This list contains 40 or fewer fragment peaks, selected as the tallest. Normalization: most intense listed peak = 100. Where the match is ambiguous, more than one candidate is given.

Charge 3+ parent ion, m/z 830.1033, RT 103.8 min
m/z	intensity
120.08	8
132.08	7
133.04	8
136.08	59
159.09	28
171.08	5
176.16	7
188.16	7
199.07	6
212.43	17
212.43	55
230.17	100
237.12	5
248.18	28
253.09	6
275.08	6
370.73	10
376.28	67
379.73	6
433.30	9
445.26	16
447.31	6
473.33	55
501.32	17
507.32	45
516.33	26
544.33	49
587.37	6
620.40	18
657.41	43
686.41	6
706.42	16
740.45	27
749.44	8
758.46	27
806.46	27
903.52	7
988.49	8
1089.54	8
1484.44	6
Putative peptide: [TMT6plex]-TGGVLTYC[Carbamidomethyl]NLTSWGELMK[TMT6plex]
ID confidence: confident
Close rivals: -
Calculated monoisotopic mass: 2487.2907 Da
Precursor mass error: -1.1 ppm
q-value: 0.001
From protein: Guanidinoacetate N-methyltransferase (Gamt, O35969)
Organism: Mus musculus
Observed mass: 2487.288 Da
Residues the ladder does not order: T1-G3, Y7-W13
Interpreted peaks:
376.28	y_1
507.32	y_2
620.40	y_3
749.44	y_4
806.46	y_5
445.26	b_3
544.33	b_4
657.41	b_5
758.46	b_6
740.45	b_6-18
903.52	b_7-18
516.33	a_4
275.08	int(C[Carbamidomethyl]N)
133.04	imm(C(cam))
136.08	imm(Y)
159.09	imm(W)
230.17	cleaved tag

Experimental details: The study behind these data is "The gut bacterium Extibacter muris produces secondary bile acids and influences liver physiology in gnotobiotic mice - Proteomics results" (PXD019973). The origin of the sample is Mus musculus. Protein digestion was performed with trypsin. Acquired on Q Exactive HF.